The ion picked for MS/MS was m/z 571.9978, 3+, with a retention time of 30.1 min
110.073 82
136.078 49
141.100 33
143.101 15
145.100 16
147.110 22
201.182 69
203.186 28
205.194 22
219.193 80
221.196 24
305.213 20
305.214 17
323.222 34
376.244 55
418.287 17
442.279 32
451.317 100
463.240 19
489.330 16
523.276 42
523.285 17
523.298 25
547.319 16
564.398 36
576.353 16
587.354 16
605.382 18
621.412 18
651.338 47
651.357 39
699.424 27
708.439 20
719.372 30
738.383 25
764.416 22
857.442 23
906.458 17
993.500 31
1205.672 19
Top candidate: (+304.21)-AM(+15.99)QLLESGLK(+304.21) (very strong)
Modified residues: an iTRAQ 8-plex tag on the N-terminus, oxidation on M2 and an iTRAQ 8-plex tag on K10; Formula: C61[13C]14H132N18[15N]2O22S; Precursor error: -14.0 ppm; Explained intensity: 26%; Bonds covered: 8 of 9; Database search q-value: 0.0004
Fragment matches: 376.24 (b1+); 451.32 (y1+); 523.29 (b2+); 564.40 (y2+); 587.35 (y8-H2O++); 621.41 (y3+); 651.34 (b3+); 708.44 (y4+); 764.42 (b4+)

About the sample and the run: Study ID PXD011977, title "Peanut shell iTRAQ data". Sample: Arachis hypogaea. Protein digestion was performed with trypsin. Instrument used: TripleTOF 5600.